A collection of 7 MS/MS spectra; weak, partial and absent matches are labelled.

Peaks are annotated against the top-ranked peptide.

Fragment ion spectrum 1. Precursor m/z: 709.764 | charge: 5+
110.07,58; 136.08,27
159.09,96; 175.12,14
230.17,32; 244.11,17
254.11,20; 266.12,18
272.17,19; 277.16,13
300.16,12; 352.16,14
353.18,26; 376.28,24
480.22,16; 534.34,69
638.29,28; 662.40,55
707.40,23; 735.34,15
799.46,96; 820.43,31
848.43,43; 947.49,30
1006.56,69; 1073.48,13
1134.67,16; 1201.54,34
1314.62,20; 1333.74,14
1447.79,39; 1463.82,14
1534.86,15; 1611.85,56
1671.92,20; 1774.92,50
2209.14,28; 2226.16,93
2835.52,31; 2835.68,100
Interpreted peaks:
- 376.28: y1+
- 534.34: y3+
- 662.40: y4+
- 799.46: y5+
- 1463.82: y10+
- 1534.86: y11+
- 1671.92: y12+
- 2226.16: y18+
- 352.16: b3+
- 480.22: b4+
- 638.29: b6+
- 735.34: b7+
- 848.43: b8+
- 947.49: b9+
- 2209.14: y18-NH3+
- 820.43: a8+
- 244.11: internal-WG
- 266.12: internal-HQ
- 110.07: imm. H
- 136.08: imm. Y
- 159.09: imm. W
- 230.17: intact tag
Possible sequences:
- VDHQTGPIVWGEPGTNGQHAFYQLIHQGTK[+229.1629] - fairly high
Intensity explained: 60% | Backbone bonds with an ion: 14 of 29

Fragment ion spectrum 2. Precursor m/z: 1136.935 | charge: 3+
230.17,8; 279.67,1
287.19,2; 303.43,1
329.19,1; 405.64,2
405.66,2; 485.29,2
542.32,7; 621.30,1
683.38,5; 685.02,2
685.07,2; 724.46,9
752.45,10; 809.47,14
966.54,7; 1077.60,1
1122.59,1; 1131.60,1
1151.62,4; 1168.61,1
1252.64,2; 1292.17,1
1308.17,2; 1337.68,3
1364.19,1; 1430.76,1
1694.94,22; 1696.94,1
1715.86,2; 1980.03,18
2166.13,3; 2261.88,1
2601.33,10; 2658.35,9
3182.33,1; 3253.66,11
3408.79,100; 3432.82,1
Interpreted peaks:
- 329.19: y3+
- 683.38: y7+
- 966.54: y10+
- 1151.62: y13+
- 1337.68: y15+
- 1694.94: y16+
- 1980.03: y19+
- 287.19: b1+
- 485.29: b3+
- 542.32: b4+
- 752.45: b6+
- 809.47: b7+
- 724.46: a6+
- 3408.79: parent+
- 230.17: intact tag
Possible sequences:
- [+229.1629]-GPTGPIGPP[+15.9949]GPAGQP[+15.9949]GDK[+229.1629]GEGGAP[+15.9949]GLP[+15.9949]GIAGPR - very low

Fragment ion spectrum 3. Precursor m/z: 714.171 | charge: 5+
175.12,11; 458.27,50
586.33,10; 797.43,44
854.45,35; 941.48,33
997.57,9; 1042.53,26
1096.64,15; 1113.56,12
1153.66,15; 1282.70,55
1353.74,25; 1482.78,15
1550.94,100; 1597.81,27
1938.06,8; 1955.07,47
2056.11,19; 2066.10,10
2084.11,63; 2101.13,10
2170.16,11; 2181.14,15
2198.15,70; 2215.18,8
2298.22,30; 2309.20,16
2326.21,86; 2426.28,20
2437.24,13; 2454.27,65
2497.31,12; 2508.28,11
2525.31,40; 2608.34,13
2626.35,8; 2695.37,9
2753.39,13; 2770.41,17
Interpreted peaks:
- 175.12: y1+
- 458.27: y4+
- 586.33: y5+
- 797.43: y7+
- 854.45: y8+
- 941.48: y9+
- 1042.53: y10+
- 1113.56: y11+
- 997.57: b10+
- 1096.64: b11+
- 1153.66: b12+
- 1282.70: b13+
- 1353.74: b14+
- 1482.78: b15+
- 1597.81: b16+
- 1955.07: b17+
- 2084.11: b18+
- 2198.15: b19+
- 2326.21: b20+
- 2454.27: b21+
- 2525.31: b22+
- 2626.35: b23+
- 2770.41: b25+
- 2066.10: b18-H2O+
- 2181.14: b19-NH3+
- 2309.20: b20-NH3+
- 2437.24: b21-NH3+
- 2508.28: b22-NH3+
- 2608.34: b23-H2O+
- 2695.37: b24-H2O+
- 2753.39: b25-NH3+
- 2056.11: a18+
- 2170.16: a19+
- 2298.22: a20+
- 2426.28: a21+
- 2497.31: a22+
Possible sequences:
- GPPRPRPAPAVGEAEDK[+229.1629]ENQQATSGPNQPSVR - high
Intensity explained: 88% | Backbone bonds with an ion: 19 of 31

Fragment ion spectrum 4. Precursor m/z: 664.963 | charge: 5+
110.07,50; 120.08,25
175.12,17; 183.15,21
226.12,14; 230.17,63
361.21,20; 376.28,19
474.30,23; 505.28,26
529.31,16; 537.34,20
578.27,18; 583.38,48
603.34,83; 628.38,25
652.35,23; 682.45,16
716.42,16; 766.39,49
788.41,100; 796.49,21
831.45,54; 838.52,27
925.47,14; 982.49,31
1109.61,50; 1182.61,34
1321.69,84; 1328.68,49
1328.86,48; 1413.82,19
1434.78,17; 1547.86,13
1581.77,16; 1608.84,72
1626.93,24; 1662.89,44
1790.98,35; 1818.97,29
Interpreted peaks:
- 175.12: y1+
- 578.27: y6+
- 788.41: y8+
- 925.47: y9+
- 982.49: y10+
- 1182.61: y12+
- 1581.77: y17+
- 361.21: b1+
- 474.30: b2+
- 603.34: b3+
- 716.42: b4+
- 831.45: b5+
- 1413.82: b8+
- 1626.93: b10+
- 583.38: internal-PQK[+229.1629]
- 682.45: internal-PQK[+229.1629]V
- 796.49: internal-PQK[+229.1629]VN
- 110.07: imm. H
- 230.17: intact tag
Possible sequences:
- [+229.1629]-MLEIDPQK[+229.1629]VNIN[+0.9840]GGAVSLGHPIGMSGAR - fairly high
Intensity explained: 49% | Backbone bonds with an ion: 14 of 27

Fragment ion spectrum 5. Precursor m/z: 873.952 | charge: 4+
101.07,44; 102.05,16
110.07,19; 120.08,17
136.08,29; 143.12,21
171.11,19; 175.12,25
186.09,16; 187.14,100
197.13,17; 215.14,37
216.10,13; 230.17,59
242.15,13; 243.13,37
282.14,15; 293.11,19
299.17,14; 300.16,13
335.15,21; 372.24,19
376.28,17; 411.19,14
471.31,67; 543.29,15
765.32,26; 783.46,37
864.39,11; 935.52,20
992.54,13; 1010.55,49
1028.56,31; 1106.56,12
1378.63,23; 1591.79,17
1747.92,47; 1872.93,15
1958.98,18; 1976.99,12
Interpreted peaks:
- 175.12: y1+
- 335.15: y2+
- 765.32: y6+
- 864.39: y7+
- 1378.63: y12+
- 101.07: imm. Q
- 102.05: imm. E
- 230.17: intact tag
Possible sequences:
- [+229.1629]-QGLEIELQSQLSMK[+229.1629]AGLENTVAETEC[+57.0215]R - low

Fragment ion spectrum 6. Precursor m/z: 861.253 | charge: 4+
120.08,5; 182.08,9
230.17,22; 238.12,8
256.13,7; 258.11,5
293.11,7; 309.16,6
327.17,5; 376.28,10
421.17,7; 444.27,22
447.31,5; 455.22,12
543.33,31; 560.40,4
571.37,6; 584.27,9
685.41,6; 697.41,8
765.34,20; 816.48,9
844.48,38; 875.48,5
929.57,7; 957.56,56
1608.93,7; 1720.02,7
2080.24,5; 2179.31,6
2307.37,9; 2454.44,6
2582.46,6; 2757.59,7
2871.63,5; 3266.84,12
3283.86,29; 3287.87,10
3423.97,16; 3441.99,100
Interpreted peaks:
- 376.28: y1+
- 875.48: y5+
- 1720.02: y10+
- 2757.59: y17+
- 2871.63: y18+
- 571.37: b3+
- 685.41: b4+
- 2080.24: b12+
- 2179.31: b13+
- 2307.37: b14+
- 2454.44: b15+
- 3441.99: parent+
- 120.08: imm. F
- 230.17: intact tag
Possible sequences:
- [+229.1629]-LLN[+0.9840]NK[+229.1629]FASFIDK[+229.1629]VQFLEQQNK[+229.1629] - fairly high
Intensity explained: 36% | Backbone bonds with an ion: 9 of 20

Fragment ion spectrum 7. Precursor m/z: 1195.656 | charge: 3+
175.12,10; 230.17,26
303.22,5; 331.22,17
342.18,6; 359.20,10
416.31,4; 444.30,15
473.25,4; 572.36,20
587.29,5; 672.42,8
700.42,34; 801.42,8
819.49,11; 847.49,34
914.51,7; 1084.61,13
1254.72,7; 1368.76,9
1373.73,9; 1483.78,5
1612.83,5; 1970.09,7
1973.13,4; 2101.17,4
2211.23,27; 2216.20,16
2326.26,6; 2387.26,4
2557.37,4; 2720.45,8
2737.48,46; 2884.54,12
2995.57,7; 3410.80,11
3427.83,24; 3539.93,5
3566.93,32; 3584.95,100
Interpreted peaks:
- 175.12: y1+
- 359.20: y3+
- 473.25: y4+
- 587.29: y5+
- 801.42: y7+
- 914.51: y8+
- 1084.61: y10+
- 1254.72: y12+
- 1368.76: y13+
- 1483.78: y14+
- 1612.83: y15+
- 1970.09: y16+
- 2211.23: y18+
- 2326.26: y19+
- 2737.48: y24+
- 331.22: b1+
- 444.30: b2+
- 572.36: b3+
- 700.42: b4+
- 847.49: b5+
- 1373.73: b11+
- 2101.17: b15+
- 2216.20: b16+
- 2387.26: b18+
- 2557.37: b20+
- 342.18: y3-NH3+
- 2720.45: y24-NH3+
- 2995.57: y26-NH3+
- 303.22: a1+
- 416.31: a2+
- 672.42: a4+
- 819.49: a5+
- 230.17: intact tag
Possible sequences:
- [+229.1629]-TLQQFPGGSIDLQK[+229.1629]EDNGIGILTLNNPSR selected as M+1 - high
Intensity explained: 68% | Backbone bonds with an ion: 21 of 28

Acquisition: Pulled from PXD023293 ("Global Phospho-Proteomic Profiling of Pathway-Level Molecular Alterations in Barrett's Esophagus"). In terms of species, the sample is from Homo sapiens. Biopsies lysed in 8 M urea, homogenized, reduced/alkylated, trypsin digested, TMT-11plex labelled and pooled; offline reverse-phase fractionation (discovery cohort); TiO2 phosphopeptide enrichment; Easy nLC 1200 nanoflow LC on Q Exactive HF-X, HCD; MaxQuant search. The enzyme used for digestion was trypsin. Instrument | Q Exactive HF-X. Peaks come from MaxQuant's processed lists, in which most multiply charged fragments are given as 1+.